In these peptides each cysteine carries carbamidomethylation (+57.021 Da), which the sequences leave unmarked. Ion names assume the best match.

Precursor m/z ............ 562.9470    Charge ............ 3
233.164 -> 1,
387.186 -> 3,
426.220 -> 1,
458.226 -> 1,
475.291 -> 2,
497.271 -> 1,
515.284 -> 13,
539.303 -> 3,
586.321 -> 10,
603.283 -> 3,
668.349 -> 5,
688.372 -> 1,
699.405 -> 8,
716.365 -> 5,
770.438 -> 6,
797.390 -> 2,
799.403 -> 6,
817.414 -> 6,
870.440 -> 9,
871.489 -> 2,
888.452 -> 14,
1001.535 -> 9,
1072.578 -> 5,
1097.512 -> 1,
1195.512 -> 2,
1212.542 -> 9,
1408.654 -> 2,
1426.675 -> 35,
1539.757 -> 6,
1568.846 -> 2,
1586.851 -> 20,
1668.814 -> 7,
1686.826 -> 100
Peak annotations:
* 426.220 = y3
* 539.303 = y4
* 668.349 = y5
* 797.390 = y6
* 1097.512 = y8
* 1212.542 = y9
* 1426.675 = y10
* 1539.757 = y11
* 475.291 = b3
* 1195.512 = y9-NH3
* 1408.654 = y10-H2O
* 233.164 = a2
* 1686.826 = precursor
Peptide matches:
  FIK[hydroxyisobutyryl]DNWEELHNR | 90%
PTMs: hydroxyisobutyrylation on K3
Explained intensity: 56%
Bond coverage: 8 of 11
Precursor neutral mass: 1685.819 Da

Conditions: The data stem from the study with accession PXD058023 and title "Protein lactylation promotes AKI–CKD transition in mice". In terms of species, the sample is from Mus musculus. Recorded for this sample: material: kidney. Proteins were cut into peptides with trypsin. Spectra were acquired on timsTOF Pro. The peak lists were processed by MaxQuant, which moves fragments of known charge to their 1+ m/z.